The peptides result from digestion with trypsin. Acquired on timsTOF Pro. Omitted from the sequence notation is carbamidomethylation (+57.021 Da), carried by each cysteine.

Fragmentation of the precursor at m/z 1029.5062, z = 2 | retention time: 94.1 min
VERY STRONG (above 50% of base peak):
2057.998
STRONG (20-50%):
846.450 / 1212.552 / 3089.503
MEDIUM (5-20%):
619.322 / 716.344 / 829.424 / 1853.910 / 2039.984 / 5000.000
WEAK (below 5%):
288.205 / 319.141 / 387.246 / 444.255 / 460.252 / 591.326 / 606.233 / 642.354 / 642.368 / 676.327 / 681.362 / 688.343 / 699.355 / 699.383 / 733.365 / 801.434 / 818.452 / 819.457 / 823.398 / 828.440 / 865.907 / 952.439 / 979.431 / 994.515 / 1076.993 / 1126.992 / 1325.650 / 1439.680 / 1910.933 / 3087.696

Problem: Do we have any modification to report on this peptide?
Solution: No modification to report.

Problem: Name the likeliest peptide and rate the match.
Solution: FGPLGFNIPYEFTDGDLR - 99%

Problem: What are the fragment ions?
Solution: 2057.998 is precursor, 1212.552 is y10, 846.450 is b8, 1853.910 is y16, 829.424 is b8-NH3, 619.322 is b6, 716.344 is b7-NH3, 676.327 is y6, 733.365 is b7, 1325.650 is y11, 1439.680 is y12, 823.398 is y7, 288.205 is y2, 460.252 is y4, 1910.933 is y17, 591.326 is a6, 952.439 is y8, 828.440 is b8-H2O, 818.452 is a8, 319.141 is GFN internal